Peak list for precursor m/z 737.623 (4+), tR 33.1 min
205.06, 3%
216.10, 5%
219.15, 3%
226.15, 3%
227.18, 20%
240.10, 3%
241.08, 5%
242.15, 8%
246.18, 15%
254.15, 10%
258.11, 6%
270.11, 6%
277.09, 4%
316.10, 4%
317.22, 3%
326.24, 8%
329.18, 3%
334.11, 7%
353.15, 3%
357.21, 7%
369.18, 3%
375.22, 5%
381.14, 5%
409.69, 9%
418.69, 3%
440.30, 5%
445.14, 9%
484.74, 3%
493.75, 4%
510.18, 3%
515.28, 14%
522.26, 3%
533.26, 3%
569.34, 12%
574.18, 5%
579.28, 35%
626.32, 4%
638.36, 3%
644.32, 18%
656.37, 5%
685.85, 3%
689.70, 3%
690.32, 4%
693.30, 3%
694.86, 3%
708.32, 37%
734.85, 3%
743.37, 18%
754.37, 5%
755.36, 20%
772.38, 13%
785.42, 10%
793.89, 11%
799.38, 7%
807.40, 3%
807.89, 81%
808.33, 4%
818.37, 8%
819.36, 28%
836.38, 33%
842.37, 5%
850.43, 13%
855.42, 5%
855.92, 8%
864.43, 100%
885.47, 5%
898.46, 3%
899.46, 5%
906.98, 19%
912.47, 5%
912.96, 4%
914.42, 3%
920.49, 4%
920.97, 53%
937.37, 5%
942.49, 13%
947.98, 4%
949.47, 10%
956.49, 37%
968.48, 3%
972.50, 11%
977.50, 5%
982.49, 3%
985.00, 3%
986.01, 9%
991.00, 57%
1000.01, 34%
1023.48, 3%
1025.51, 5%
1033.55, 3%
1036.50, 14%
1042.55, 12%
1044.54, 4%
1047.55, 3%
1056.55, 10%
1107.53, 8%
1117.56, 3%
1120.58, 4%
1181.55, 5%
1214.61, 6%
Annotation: 205.06 -> internal GM[Oxidation] | 227.18 -> internal LL | 240.10 -> internal QE-H2O | 242.15 -> internal LQ | 246.18 -> y2 | 258.11 -> internal QE | 277.09 -> internal M[Oxidation]E | 316.10 -> internal EGM[Oxidation]-H2O | 329.18 -> internal SLQ | 334.11 -> internal EGM[Oxidation] | 357.21 -> y3-H2O | 375.22 -> y3 | 409.69 -> y7-H2O²⁺ | 418.69 -> y7²⁺ | 440.30 -> b4 | 484.74 -> b9-H2O²⁺ | 493.75 -> b9²⁺ | 515.28 -> y5-CH4SO | 522.26 -> y4 | 569.34 -> b5 | 579.28 -> y5 | 638.36 -> b6-H2O | 644.32 -> y6-CH4SO | 656.37 -> b6 | 685.85 -> b12²⁺ | 690.32 -> y6-H2O | 708.32 -> y6 | 734.85 -> b13-NH3²⁺ | 743.37 -> b13²⁺ | 772.38 -> y7-CH4SO | 785.42 -> b7 | 799.38 -> b14-NH3²⁺ | 807.89 -> b14²⁺ | 818.37 -> y7-H2O | 819.36 -> y7-NH3 | 836.38 -> y7 | 855.42 -> b15-H2O²⁺ | 855.92 -> b15-NH3²⁺ | 864.43 -> b15²⁺ | 885.47 -> y8-CH4SO | 899.46 -> b8 | 920.97 -> b16²⁺ | 947.98 -> b17-NH3²⁺ | 949.47 -> y8 | 956.49 -> b17²⁺ | 968.48 -> b9-H2O | 972.50 -> y17-H2O²⁺ | 991.00 -> b18-H2O²⁺ | 1000.01 -> b18²⁺ | 1036.50 -> y9 | 1047.55 -> b19-H2O²⁺ | 1056.55 -> b19²⁺ | 1107.53 -> y10 | 1120.58 -> b20²⁺ | 1181.55 -> y21-NH3²⁺ | 1214.61 -> b11
Best hit: RAVIESENSVERDELLASLQEGM[Oxidation]EVK, 0.99
Modified residues: oxidation on M23
Formula: C122H207N35O47S
Matched intensity: 77%
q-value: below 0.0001
Protein: 30S ribosomal protein S1 (rpsA, B6EIY0)
Residues: 171-196
Observed mass: 2946.463 Da

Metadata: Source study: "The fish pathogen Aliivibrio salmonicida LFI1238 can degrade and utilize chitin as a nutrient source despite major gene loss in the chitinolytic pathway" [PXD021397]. The sample under study is from Aliivibrio salmonicida LFI1238. Recorded for this sample: strain: LFI1238; medium: minimal medium with 1% beta-chitin as sole carbon source; time: mid-exponential phase. The protease used was trypsin. Measured on Q Exactive (HCD).